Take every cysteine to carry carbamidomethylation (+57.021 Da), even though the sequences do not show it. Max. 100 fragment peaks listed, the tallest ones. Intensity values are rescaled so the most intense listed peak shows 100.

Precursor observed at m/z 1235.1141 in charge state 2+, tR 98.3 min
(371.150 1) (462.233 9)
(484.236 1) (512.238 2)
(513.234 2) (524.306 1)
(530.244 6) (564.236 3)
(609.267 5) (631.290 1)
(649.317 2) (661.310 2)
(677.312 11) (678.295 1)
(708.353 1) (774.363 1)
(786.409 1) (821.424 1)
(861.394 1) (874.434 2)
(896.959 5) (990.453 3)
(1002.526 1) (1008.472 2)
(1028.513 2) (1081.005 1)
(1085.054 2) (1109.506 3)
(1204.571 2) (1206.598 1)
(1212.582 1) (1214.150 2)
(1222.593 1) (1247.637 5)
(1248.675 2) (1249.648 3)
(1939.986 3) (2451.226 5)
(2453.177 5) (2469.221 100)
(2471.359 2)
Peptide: TAELDFPSFTIPLTDLVM(ox)PSMK (confidence 0.95)
Mods: oxidation on M18 | Elemental formula: C112H177N23O35S2 | Precursor error: -3.3 ppm | Matched intensity: 79% | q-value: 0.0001 | Precursor neutral mass: 2468.214 Da | Order taken from the database: T1-D5, P12-D15, L16-V17, P19-K22
Peak labels:
y(4) 462.233
b(5)-18 512.238
b(5) 530.244
y(5) 609.267
a(6) 649.317
b(6) 677.312
b(7) 774.363
y(7) 821.424
b(8) 861.394
y(16)(2+) 896.959
b(9)-18 990.453
b(9) 1008.472
b(10) 1109.506
b(11)-18 1204.571
b(11) 1222.593
y(11) 1247.637
y(17) 1939.986
precursor 2469.221

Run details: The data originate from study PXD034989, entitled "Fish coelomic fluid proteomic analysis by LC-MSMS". Digested with trypsin. The peptides were measured on timsTOF Pro.